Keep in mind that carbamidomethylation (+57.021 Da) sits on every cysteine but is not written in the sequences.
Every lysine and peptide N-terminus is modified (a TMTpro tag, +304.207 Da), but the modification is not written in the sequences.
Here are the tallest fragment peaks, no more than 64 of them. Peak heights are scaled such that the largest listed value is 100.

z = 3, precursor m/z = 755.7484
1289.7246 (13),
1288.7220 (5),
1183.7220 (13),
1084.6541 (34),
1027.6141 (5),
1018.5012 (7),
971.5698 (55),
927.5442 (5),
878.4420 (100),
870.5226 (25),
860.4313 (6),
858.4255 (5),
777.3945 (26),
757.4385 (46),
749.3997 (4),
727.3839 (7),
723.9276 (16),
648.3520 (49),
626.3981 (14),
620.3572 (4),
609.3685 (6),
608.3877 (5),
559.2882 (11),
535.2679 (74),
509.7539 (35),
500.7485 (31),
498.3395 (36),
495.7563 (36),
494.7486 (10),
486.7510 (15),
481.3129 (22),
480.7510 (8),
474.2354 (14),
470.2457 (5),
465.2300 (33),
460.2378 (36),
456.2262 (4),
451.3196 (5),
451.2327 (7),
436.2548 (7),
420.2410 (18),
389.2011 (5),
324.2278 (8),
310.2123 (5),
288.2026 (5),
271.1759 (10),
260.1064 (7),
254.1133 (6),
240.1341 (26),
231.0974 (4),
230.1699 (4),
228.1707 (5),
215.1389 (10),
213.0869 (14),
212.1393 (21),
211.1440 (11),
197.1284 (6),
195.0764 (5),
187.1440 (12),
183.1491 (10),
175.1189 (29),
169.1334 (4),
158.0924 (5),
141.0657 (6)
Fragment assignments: y1 +R = 175.1189, y2 +L = 288.2026, y4 +PI = 498.3395, y5 +Q = 626.3981, y6 +M = 757.4385, y7 +I = 870.5226, y8 +T = 971.5698, y9 +I = 1084.6541, y10 +V = 1183.7220, b1 +D = 420.2410, b2 +D = 535.2679, b3 +L = 648.3520, b4 +E = 777.3945, y1-NH3 = 158.0924, y2-NH3 = 271.1759, y4-NH3 = 481.3129, y5-NH3 = 609.3685, b5-CH4SO = 860.4313, b7-CH4SO = 1018.5012, a3 = 620.3572, a4 = 749.3997, int(PI-CO) = 183.1491, int(IT-CO) = 187.1440, int(IT-H2O) = 197.1284, int(PI) = 211.1440, int(IT) = 215.1389, int(MQ) = 260.1064, int(PIL) = 324.2278, int(IMQP) = 470.2457, int(TIMQ) = 474.2354
Proposed peptides:
1. DDLEM[Oxidation]SAVITIMQPILR	fairly confident
Modifications: oxidation on M5
Formula: C92[13C]7H170N22[15N]2O31S2
Precursor error: +6.7 ppm
Matched intensity: 53%
Cleavages seen: 13 of 16
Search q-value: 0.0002
From protein: Inositol 1,4,5-trisphosphate-gated calcium channel ITPR1 (Itpr1, P29994)
Location: 1955-1971
Measured neutral mass: 2264.223 Da
Order not shown by the fragments: M5-A7, P14-I15

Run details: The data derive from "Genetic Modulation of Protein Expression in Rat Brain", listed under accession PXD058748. Species of origin: Rattus norvegicus. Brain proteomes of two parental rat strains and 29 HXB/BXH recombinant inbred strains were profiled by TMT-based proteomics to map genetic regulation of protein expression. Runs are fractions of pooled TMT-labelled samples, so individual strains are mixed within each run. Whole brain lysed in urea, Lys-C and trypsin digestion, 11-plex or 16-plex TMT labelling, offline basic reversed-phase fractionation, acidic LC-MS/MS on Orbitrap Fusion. Sample details: material: whole brain. Proteins were cut into peptides with trypsin. MS instrument: Orbitrap Fusion | fragmentation: HCD.